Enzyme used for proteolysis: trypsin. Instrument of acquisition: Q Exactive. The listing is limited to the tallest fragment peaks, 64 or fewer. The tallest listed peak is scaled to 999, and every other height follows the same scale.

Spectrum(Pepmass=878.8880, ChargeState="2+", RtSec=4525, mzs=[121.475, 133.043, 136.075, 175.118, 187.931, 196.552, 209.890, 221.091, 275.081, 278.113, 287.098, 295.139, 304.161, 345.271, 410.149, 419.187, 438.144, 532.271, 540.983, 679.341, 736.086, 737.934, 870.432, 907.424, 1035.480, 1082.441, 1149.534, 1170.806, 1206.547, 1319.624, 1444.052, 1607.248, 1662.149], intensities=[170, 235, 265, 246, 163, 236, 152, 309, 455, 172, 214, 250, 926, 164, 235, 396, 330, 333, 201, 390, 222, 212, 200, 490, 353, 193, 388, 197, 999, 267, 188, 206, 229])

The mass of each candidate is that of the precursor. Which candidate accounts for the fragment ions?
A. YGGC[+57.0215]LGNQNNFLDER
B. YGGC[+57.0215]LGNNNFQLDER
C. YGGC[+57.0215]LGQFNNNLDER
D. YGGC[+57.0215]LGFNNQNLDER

Candidate A. Matched b and y ions per candidate: 13 for A, 11 for B, 10 for C and 10 for D.

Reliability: 99%
Peaks accounted for: 1206.55 (y10), 304.16 (y2), 907.42 (y7), 275.08 (int. GGC[+57.0215]), 419.19 (y3), 679.34 (y5), 1149.53 (y9), 1035.48 (y8), 532.27 (y4), 438.14 (b4), 221.09 (b2), 1319.62 (y11), 136.08 (Y immonium), 175.12 (y1), 410.15 (a4), 133.04 (C(cam) immonium), 278.11 (b3)